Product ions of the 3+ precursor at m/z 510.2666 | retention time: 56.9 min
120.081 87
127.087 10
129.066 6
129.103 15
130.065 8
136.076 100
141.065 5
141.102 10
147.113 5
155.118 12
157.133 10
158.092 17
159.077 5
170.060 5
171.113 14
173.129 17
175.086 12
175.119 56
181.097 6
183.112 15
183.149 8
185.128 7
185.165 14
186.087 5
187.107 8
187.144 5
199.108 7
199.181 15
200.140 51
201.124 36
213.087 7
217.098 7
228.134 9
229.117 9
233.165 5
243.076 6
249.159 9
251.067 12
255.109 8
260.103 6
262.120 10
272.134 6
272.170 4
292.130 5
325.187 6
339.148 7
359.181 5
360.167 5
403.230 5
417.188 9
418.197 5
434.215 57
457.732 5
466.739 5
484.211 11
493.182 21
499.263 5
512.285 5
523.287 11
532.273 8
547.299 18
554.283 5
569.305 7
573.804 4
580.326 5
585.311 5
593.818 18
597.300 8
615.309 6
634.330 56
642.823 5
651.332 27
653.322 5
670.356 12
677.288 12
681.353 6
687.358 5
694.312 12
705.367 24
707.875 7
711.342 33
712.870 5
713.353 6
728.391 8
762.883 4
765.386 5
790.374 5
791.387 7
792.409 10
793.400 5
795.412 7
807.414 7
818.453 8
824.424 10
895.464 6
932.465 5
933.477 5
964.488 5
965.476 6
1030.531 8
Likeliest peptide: NLDRPDIASIGW(ox)R (confidence 75%)
Neutral mass: 1527.778 Da
Fragment ions:
- 158.092: y1-NH3
- 175.119: y1
- 200.140: a2
- 228.134: b2
- 359.181: y2-H2O
- 360.167: y2-NH3
- 417.188: y3-NH3
- 434.215: y3
- 499.263: b4
- 547.299: y4
- 585.311: y10-NH3 2+
- 593.818: y10 2+
- 634.330: y5
- 642.823: y11-NH3 2+
- 651.332: y11 2+
- 687.358: y6-H2O
- 694.312: b6-NH3
- 705.367: y6
- 707.875: y12 2+
- 711.342: b6
- 818.453: y7
- 824.424: b7
- 895.464: b8
- 933.477: y8
- 964.488: b9-H2O
- 965.476: b9-NH3
- 1030.531: y9

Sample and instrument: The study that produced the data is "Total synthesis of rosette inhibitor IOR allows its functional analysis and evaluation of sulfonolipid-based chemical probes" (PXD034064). Digestion enzyme: trypsin.